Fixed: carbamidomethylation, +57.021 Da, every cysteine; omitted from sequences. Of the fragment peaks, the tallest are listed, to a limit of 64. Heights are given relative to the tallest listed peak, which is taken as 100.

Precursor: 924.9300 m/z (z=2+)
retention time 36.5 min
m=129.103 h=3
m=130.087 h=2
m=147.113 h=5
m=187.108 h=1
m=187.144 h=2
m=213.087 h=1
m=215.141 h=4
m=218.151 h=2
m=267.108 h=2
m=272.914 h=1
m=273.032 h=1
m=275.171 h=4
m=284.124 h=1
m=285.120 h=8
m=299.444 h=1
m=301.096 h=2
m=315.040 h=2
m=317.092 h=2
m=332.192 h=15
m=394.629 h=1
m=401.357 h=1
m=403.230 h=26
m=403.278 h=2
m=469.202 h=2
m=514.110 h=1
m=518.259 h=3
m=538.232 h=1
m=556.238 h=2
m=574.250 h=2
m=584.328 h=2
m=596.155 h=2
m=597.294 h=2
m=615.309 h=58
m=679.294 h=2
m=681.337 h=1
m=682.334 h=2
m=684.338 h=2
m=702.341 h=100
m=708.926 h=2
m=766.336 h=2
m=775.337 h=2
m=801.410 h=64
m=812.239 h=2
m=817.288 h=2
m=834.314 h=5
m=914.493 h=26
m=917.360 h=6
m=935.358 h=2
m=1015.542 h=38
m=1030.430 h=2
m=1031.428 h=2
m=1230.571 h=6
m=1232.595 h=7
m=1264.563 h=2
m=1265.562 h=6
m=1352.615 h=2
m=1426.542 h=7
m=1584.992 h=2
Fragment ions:
  129.103 y1-H2O+
  130.087 y1-NH3+
  147.113 y1+
  187.108 internal VS
  187.144 internal TI-CO
  213.087 internal PD
  215.141 internal TI
  218.151 y2+
  275.171 y3+
  284.124 internal PDA
  332.192 y4+
  403.230 y5+
  469.202 internal PDAGGA
  518.259 y6+
  597.294 y7-H2O+
  615.309 y7+
  684.338 y8-H2O+
  702.341 y8+
  801.410 y9+
  817.288 b6-NH3+
  834.314 b6+
  914.493 y10+
  917.360 b7-H2O+
  935.358 b7+
  1015.542 y11+
  1031.428 b8-NH3+
Proposed sequence: SEWRN[+0.9840]CTIVSPDAGGAK
Conf.: favoured
Other contenders: SEWR[+0.9840]NCTIVSPDAGGAK [outside chance]
From protein: Ribose-phosphate pyrophosphokinase 1 (PRPS1, P60891)
Organism: Homo sapiens
Neutral mass: 1847.845 Da

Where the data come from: The sample was obtained from Homo sapiens. Fragmented by HCD.